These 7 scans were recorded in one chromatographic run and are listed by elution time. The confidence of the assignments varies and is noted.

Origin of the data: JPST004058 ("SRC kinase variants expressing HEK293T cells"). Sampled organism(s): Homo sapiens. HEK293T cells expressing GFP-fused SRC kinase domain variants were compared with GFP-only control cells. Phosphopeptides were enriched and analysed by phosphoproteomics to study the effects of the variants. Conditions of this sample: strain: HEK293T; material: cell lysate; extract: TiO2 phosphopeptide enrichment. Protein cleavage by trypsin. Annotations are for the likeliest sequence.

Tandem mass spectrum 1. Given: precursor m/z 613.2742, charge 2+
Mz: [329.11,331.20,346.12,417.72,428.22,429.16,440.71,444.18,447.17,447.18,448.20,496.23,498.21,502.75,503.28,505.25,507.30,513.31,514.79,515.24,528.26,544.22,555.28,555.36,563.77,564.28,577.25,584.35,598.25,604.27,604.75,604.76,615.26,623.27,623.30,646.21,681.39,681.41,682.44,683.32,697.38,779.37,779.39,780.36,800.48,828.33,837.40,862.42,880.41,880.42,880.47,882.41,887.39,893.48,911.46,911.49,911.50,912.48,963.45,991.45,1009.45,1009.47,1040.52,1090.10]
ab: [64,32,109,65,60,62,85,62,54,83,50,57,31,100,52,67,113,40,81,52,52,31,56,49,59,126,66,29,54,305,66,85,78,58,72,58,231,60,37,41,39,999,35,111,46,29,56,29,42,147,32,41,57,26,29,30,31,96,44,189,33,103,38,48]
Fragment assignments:
331.20	y3+ +PSK
779.37	y7+
880.42	y8+ +T
440.71	y8++
1009.45	y9+ +E
346.12	b3+ +SEE
447.18	b4+ +T
544.22	b5+ +P
615.26	b6+ +A
513.31	y5-H3PO4+
584.35	y6-H3PO4+
681.39	y7-H3PO4+
862.42	y8-H2O+
911.49	y9-H3PO4+
991.45	y9-H2O+
496.23	y9-H2O++
1040.52	y10-H3PO4+
429.16	b4-H2O+
564.28	p-H3PO4++
604.27	p-H2O++
604.76	p-NH3++
Call: SEETPAIS[Phospho]PSK
Estimated probability: 95%
Next best: SEETPAISPS[Phospho]K 5%
Positional isomers that this scan does not fully resolve.
Monoisotopic mass: 1224.5275 Da | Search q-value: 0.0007 | Neutral mass: 1224.534 Da | Termini: one end was not made by the enzyme

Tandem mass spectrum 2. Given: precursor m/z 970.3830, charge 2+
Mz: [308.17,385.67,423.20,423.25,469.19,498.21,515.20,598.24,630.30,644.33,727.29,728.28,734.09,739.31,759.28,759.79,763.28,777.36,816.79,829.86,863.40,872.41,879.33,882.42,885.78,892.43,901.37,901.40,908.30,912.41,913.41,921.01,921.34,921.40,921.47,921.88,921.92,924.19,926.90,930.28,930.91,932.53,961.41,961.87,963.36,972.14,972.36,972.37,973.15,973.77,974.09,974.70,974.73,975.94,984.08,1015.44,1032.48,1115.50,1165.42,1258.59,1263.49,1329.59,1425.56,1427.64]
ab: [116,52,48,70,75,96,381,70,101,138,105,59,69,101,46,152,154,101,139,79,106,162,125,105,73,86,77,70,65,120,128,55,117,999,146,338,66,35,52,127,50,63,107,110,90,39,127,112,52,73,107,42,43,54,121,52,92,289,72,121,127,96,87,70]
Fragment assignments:
515.20	y3+ +PY[Phospho]R
727.29	y5+ +PD
908.30	y6+ +T[Phospho]
759.28	y10++
816.79	y11++ +D
308.17	b3+ +LGH
423.20	b4+ +D
763.28	b6+ +PY[Phospho]
1032.48	b8+ +RL
1425.56	b11+ +T[Phospho]PD
901.37	b7-H2O+
1015.44	b8-NH3+
1115.50	b9-H3PO4+
598.24	b9-H2O++
921.40	p-H3PO4++
961.87	p-NH3++
Call: LGHDPY[Phospho]RLT[Phospho]PDPY[Phospho]R
Estimated probability: 65%
Neutral mass: 1938.751 Da

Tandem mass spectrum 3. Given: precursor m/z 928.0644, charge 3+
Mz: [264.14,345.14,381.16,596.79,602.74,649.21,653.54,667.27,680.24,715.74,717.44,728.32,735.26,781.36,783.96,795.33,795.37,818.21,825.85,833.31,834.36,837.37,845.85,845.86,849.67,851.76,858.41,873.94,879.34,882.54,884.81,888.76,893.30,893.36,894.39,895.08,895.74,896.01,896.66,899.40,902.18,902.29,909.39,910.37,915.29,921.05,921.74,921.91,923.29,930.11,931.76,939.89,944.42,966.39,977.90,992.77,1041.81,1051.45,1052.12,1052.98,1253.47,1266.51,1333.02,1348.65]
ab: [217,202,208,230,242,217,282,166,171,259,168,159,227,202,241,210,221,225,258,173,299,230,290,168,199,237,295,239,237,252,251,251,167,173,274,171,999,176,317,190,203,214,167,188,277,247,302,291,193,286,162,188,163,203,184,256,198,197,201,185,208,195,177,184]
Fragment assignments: none
Call: no reliable match
Neutral mass: 2781.171 Da

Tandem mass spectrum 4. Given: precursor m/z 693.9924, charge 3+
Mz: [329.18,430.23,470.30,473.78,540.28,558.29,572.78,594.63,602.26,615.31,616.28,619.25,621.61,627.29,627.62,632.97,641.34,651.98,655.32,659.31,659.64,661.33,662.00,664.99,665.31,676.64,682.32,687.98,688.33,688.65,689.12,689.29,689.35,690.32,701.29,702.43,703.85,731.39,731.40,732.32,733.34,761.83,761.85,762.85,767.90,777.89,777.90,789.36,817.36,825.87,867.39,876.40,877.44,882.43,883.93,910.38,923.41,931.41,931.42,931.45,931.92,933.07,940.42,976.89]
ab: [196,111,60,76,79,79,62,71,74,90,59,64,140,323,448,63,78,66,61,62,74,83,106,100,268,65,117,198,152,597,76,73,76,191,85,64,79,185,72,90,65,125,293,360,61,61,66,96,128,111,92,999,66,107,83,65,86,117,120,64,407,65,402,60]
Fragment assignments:
731.39	y6+
733.34	y12++
761.85	y13++ +G
825.87	y14++ +Q
876.40	y15++ +T
940.42	y16++ +Q
627.29	y16+++
329.18	b3+ +SLQ
430.23	b4+ +T
558.29	b5+ +Q
615.31	b6+ +G
789.36	b8+ +SS
732.32	b13++
817.36	y14-NH3++
867.39	y15-H2O++
931.42	y16-H2O++
931.92	y16-NH3++
540.28	b5-H2O+
661.33	p-H3PO4+++
687.98	p-H2O+++
627.62	y16+++ isotope
Call: SLQTQGSSHET[Phospho]LNIVEEK
Estimated probability: 50%
Next best: SLQTQGSS[Phospho]HETLNIVEEK 15%; SLQTQGS[Phospho]SHETLNIVEEK 15%
Positional isomers that this scan does not fully resolve.
Neutral mass: 2078.955 Da

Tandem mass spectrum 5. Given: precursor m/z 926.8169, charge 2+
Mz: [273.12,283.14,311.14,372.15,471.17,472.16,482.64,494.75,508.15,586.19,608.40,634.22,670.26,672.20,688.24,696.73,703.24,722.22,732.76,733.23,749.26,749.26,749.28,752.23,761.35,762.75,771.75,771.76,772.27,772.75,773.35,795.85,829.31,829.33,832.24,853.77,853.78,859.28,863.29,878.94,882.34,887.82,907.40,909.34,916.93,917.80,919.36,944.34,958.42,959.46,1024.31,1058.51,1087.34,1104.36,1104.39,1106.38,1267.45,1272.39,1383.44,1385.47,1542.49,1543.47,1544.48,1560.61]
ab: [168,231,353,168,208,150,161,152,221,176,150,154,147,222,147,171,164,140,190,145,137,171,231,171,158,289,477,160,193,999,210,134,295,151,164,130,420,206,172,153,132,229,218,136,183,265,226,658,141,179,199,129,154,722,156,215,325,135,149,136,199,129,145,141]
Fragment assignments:
372.15	y3+ +THD
829.31	y6+ +TY[Phospho]L
944.34	y7+ +D
1104.36	y8+ +C[Carbamidomethyl]
1267.45	y9+ +Y
634.22	y9++
1542.49	y11+ +C[Carbamidomethyl]D
771.75	y11++
311.14	b2+ +FY
471.17	b3+ +C[Carbamidomethyl]
586.19	b4+ +D
749.26	b5+ +Y
1024.31	b7+ +C[Carbamidomethyl]D
762.75	y11-H2O++
283.14	a2+
917.80	p-H2O++
Call: FYC[Carbamidomethyl]DYC[Carbamidomethyl]DTY[Phospho]LTHD
Estimated probability: 99%
Monoisotopic mass: 1851.6158 Da | Neutral mass: 1851.619 Da | Termini: one end was not made by the enzyme

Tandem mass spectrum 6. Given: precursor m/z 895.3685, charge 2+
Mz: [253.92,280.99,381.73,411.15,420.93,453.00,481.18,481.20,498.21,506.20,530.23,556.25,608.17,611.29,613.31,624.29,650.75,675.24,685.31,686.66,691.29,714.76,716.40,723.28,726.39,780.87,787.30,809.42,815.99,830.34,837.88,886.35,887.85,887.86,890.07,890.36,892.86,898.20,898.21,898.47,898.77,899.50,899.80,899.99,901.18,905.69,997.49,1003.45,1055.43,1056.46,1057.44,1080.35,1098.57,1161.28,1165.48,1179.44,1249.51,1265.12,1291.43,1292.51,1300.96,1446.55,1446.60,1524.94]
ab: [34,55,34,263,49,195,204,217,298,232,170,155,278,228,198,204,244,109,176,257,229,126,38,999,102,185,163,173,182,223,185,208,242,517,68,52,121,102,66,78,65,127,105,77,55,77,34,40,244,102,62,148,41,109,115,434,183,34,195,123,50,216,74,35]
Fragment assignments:
498.21	y4+
611.29	y5+ +L
530.23	b4+
1080.35	b8+
1179.44	b9+ +V
1292.51	b10+ +L
481.18	y4-NH3+
886.35	p-H2O++
Call: REDESY[Phospho]GYVLPNHM
Estimated probability: 30%
Next best: REDESYGY[Phospho]VLPNHM 5%
Positional isomers that this scan does not fully resolve.
Neutral mass: 1788.722 Da

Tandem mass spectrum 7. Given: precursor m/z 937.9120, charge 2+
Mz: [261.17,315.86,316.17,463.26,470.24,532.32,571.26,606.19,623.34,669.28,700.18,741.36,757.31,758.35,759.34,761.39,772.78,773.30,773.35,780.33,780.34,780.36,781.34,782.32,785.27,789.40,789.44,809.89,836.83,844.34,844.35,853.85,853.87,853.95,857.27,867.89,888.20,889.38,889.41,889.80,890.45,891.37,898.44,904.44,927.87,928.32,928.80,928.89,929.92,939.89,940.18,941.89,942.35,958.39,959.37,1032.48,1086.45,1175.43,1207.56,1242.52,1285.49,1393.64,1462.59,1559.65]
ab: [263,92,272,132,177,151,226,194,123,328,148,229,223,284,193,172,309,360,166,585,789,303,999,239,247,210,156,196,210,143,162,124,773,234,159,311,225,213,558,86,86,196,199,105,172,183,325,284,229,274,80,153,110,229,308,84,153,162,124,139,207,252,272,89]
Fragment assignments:
669.28	y5+
1242.52	y11+
1462.59	y13+ +GY
1559.65	y14+ +P
780.33	y14++
853.87	y15++ +F
889.38	y16++ +A
316.17	b3+ +PAF
470.24	b5+ +PG
789.40	b8+ +YGV
1032.48	b10+ +QD
761.39	a8+
928.89	p-H2O++
Call: PAFPGYGVQDSSPY[Phospho]PGR
Estimated probability: 80%
Next best: PAFPGYGVQDSS[Phospho]PYPGR 15%
Positional isomers that this scan does not fully resolve.
Neutral mass: 1873.809 Da